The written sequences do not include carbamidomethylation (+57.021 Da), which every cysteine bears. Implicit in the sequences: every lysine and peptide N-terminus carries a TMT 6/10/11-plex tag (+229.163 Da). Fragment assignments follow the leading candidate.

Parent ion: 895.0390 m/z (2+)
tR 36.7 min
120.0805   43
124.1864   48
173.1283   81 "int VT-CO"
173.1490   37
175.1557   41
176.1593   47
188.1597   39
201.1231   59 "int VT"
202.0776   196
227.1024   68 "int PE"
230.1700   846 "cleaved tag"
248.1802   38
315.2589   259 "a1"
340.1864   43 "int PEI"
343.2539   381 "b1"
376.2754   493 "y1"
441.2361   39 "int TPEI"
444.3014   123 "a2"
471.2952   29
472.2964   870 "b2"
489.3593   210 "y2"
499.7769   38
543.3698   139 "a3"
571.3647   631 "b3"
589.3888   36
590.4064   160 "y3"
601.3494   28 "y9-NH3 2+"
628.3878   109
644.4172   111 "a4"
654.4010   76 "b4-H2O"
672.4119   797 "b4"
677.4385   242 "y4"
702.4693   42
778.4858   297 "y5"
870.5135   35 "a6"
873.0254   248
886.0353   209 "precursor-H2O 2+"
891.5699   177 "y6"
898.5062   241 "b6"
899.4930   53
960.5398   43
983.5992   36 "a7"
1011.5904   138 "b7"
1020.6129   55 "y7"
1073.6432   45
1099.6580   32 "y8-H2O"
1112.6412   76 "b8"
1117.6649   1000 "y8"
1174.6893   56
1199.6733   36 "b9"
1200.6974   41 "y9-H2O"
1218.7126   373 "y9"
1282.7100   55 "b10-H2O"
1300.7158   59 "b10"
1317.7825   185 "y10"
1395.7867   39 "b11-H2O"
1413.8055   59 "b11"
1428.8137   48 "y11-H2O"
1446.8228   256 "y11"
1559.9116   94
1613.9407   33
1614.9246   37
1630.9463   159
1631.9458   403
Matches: {"IEVTPEITSTLK": "firm, 99%"}
PTMs: only the fixed ones; Error: -0.9 ppm; Matched intensity: 83%; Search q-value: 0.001; Protein match: Gliding motility-associated C-terminal domain-containing protein (EU348_08520, A0A411DLP8); Position in protein: 544-555; Observed mass: 1788.063 Da; Stretches of unproven order: none

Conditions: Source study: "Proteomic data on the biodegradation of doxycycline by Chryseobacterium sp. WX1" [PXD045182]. Organism(s): Chryseobacterium sp. P567. Sample details: strain: WX1; material: cells; time: 24 h; medium: doxycycline degradation medium. The peptides result from digestion with trypsin. Mass spectrometer Orbitrap Exploris 480, fragmentation HCD.